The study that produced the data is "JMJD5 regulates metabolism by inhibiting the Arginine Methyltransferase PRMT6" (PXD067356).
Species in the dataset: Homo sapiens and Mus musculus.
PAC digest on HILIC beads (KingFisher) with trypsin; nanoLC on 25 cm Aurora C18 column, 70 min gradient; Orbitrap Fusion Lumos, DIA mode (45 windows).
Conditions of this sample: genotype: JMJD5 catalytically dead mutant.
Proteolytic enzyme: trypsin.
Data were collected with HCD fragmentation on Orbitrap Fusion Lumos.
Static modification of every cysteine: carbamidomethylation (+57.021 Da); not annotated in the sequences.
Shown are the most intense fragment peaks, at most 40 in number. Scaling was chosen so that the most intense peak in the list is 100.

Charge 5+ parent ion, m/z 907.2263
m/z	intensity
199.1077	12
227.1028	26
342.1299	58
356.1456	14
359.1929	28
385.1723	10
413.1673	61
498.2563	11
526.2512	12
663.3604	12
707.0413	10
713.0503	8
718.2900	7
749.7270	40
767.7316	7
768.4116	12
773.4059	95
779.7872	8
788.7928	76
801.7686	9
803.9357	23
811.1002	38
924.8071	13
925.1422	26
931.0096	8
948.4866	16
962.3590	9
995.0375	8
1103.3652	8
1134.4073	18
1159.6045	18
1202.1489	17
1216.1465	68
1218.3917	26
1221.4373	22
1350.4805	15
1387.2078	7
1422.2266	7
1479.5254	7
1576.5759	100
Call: QRLFENLRMLPHAPGVQMQAIPEDAIPEESGDEDEDDPDK
How sure: 0.90
Error: +1.0 ppm; Cleavages seen: 17 of 39; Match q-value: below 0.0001; Observed mass: 4531.095 Da
Fragment assignments: 359.1929: y3+; 718.2900: y6+; 962.3590: y8+; 1134.4073: y10+; 1221.4373: y11+; 1350.4805: y12+; 1479.5254: y13+; 1576.5759: y14+; 788.7928: y14++; 768.4116: b12++; 803.9357: b13++; 663.3604: b17+++; 707.0413: b18+++; 749.7270: b19+++; 1159.6045: b20++; 773.4059: b20+++; 1216.1465: b21++; 811.1002: b21+++; 924.8071: b24+++; 1422.2266: b25++; 948.4866: b25+++; 779.7872: y14-H2O++; 199.1077: internal PE-CO; 227.1028: internal PE; 342.1299: internal PED; 356.1456: internal PEE; 413.1673: internal PEDA; 526.2512: internal PEDAI; 925.1422: b24+++ 13C